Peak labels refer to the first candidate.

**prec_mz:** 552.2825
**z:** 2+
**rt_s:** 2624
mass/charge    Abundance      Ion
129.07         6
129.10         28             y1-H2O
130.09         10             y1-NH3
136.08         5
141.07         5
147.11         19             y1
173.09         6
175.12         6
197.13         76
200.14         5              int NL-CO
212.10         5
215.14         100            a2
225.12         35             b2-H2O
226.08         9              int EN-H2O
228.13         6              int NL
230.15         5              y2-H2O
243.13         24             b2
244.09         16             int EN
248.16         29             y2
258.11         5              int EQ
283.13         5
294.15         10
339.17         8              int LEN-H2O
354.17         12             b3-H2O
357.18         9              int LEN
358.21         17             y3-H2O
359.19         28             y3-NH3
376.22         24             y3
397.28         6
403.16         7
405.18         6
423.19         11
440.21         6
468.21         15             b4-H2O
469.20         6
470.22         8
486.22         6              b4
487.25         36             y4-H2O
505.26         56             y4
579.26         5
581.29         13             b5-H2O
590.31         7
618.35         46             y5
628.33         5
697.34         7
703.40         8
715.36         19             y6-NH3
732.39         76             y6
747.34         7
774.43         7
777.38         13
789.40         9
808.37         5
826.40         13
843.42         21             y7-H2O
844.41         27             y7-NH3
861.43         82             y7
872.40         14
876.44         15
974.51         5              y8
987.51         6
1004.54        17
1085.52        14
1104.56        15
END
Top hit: ELENLEQTK
Assignment confidence: 0.99
Mods: none; Molecular formula: C46H78N12O19; Calculated monoisotopic mass: 1102.5506 Da; Error: -0.2 ppm; Explained intensity: 70%; Order taken from the database: none

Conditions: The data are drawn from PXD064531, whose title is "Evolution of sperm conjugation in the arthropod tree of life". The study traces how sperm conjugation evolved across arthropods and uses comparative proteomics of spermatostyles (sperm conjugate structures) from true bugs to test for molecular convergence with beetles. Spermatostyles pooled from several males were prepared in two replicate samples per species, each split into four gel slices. Proteolytic enzyme: trypsin. For these measurements the instrument was Orbitrap Fusion Lumos.